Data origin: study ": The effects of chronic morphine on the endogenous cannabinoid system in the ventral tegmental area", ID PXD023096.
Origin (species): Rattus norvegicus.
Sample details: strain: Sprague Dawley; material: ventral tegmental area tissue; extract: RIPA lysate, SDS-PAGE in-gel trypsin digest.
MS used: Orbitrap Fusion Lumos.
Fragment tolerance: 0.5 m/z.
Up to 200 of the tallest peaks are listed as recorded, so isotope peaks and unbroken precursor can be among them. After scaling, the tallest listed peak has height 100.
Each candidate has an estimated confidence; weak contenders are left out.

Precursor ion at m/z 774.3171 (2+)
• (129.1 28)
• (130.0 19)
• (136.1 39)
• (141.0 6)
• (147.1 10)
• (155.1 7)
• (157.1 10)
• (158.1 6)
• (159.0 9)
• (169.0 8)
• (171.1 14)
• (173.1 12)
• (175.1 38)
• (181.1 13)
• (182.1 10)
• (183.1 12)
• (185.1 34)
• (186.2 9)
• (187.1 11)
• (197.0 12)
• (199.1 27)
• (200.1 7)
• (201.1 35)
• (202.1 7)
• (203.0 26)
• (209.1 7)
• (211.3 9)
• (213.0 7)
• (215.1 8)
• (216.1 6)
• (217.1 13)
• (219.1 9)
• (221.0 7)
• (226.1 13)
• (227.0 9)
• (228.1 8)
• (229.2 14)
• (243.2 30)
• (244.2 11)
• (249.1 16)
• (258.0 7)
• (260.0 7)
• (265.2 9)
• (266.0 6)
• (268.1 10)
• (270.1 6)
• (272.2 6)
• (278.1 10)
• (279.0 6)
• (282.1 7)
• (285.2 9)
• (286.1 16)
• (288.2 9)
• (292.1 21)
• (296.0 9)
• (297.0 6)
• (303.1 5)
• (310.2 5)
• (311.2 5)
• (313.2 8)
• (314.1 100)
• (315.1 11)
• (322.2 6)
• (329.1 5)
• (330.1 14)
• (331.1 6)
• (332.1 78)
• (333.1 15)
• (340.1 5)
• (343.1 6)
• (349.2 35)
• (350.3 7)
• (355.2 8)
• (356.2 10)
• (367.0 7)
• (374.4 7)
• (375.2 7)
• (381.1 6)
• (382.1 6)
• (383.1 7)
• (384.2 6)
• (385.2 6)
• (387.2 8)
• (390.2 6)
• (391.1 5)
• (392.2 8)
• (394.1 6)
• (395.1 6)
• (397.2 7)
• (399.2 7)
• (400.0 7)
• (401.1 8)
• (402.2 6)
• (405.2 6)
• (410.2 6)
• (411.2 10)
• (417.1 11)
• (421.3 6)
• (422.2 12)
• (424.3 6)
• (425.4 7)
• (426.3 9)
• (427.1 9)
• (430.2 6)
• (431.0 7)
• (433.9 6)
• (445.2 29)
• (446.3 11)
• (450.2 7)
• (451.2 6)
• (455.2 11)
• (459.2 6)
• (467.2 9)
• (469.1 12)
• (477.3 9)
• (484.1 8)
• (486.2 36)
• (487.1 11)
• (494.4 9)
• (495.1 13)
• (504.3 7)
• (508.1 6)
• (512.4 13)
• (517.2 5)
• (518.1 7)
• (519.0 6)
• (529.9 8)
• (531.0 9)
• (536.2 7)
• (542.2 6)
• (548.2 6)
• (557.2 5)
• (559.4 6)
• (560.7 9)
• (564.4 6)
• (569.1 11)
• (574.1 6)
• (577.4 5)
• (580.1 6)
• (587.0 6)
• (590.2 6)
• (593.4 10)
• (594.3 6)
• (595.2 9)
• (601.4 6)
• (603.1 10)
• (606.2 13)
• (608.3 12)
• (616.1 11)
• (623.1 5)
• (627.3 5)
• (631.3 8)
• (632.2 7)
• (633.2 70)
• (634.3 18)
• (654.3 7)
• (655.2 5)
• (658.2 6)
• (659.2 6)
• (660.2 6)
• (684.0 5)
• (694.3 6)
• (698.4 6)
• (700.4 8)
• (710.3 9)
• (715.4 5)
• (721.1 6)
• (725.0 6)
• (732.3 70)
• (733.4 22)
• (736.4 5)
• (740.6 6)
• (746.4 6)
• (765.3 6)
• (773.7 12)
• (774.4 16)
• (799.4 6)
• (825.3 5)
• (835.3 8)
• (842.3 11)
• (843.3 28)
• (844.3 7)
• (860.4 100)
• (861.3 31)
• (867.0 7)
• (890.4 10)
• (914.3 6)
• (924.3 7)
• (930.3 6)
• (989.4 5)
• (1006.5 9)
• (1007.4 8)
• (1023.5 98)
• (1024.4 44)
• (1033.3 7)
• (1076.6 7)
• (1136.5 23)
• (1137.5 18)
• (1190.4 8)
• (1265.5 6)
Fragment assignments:
136.1	imm Y
175.1	y_1
185.1	b_2-H3PO4
260.0	y_2-H2O
278.1	y_2
314.1	b_3-H3PO4
332.1	y_3-NH3
349.2	y_3
350.3	y_3 13C
394.1	b_3-H2O
427.1	b_4-H3PO4
469.1	y_4-NH3
486.2	y_4
487.1	y_4 13C
512.4	y_8^2
590.2	b_5-H3PO4
633.2	y_5
634.3	y_5 13C
732.3	y_6
733.4	y_6 13C
860.4	y_7
861.3	y_7 13C
1023.5	y_8
1024.4	y_8 13C
1136.5	y_9
1137.5	y_9 13C
1265.5	y_10
Suggested sequence: DS(+79.97)ELYQVFHACR
Posterior probability: 95%
Elemental formula: C64H95N18O23PS
Theoretical neutral mass: 1546.6276 Da
Cleavages seen: 10 of 11
Protein: Dihydropyrimidinase-related protein 5 (Dpysl5, Q9JHU0)
Residues whose order the peaks leave open: D1-S2